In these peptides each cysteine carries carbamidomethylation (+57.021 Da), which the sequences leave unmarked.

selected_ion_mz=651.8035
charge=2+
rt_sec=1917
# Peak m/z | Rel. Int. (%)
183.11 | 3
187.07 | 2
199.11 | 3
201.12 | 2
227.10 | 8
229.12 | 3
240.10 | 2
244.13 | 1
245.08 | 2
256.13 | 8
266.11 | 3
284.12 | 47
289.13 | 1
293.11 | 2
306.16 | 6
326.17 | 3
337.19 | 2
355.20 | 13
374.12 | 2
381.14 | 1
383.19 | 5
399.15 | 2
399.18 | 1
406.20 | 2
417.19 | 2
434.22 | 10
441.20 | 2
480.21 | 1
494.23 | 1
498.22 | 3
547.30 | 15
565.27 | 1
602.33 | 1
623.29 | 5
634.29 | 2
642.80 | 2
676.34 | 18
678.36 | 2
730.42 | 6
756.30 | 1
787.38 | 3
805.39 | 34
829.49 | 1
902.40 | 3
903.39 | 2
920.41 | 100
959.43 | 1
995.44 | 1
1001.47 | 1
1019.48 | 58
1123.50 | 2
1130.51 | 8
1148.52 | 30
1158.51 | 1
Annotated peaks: 306.16 (y2 +MR), 434.22 (y3 +Q), 547.30 (y4 +I), 676.34 (y5 +E), 805.39 (y6 +E), 920.41 (y7 +D), 1019.48 (y8 +V), 1148.52 (y9 +E), 623.29 (y10++ +P), 284.12 (b3 +GPE), 383.19 (b4 +V), 498.22 (b5 +D), 756.30 (b7 +EE), 289.13 (y2-NH3), 417.19 (y3-NH3), 787.38 (y6-H2O), 902.40 (y7-H2O), 903.39 (y7-NH3), 1001.47 (y8-H2O), 1130.51 (y9-H2O), 266.11 (b3-H2O), 480.21 (b5-H2O), 256.13 (a3), 355.20 (a4), 642.80 (parent-H2O++), 199.11 (int PE-CO), 201.12 (int EV-CO), 227.10 (int PE), 229.12 (int EV), 245.08 (int DE), 326.17 (int PEV), 374.12 (int DEE), 441.20 (int PEVD)
Leading candidate: GPEVDEEIQMR (99%)
Modifications: none; Chemical formula: C53H87N15O21S; Error: +0.2 ppm; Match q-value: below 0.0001; Protein: Autophagy-related protein 6 (CTHT_0054680, G0SBT1); Organism: Chaetomium thermophilum; Order taken from the database: M10-R11

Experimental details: The sample was sourced from Thermochaetoides thermophila. Sample details: material: purified mitochondrial complex I. Peptides were produced with trypsin as the protease. Run on Orbitrap Fusion Lumos, fragmented with HCD.